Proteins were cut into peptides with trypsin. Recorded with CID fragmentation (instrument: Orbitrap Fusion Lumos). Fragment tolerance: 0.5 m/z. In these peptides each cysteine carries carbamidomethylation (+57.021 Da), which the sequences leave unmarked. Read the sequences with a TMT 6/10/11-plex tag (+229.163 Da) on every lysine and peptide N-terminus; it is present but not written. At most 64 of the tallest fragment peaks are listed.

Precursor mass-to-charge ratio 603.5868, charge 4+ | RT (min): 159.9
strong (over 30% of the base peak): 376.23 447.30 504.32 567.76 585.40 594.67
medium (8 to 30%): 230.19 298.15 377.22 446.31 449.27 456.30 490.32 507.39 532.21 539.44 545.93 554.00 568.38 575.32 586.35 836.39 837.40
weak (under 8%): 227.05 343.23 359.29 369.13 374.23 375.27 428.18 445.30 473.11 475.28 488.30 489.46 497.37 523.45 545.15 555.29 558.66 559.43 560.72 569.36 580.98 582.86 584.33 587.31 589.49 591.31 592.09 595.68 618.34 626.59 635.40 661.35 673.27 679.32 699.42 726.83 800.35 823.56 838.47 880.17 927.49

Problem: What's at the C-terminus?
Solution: Lysine, symbol K.

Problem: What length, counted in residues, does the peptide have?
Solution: Its length is 17 residues.

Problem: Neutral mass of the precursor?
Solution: Multiplying (m/z − 1.00728) by 4 gives a neutral mass of 2410.318 Da.

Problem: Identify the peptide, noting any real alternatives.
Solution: LQEVLDYLTNSASLQMK
Match confidence: high, 99%

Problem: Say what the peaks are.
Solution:
376.23: y1 +K
507.39: y2 +M
635.40: y3 +Q
661.35: y10++
343.23: b1 +L
699.42: b4 +QEV
927.49: b6 +LD
490.32: y2-NH3
377.22: y1 iso1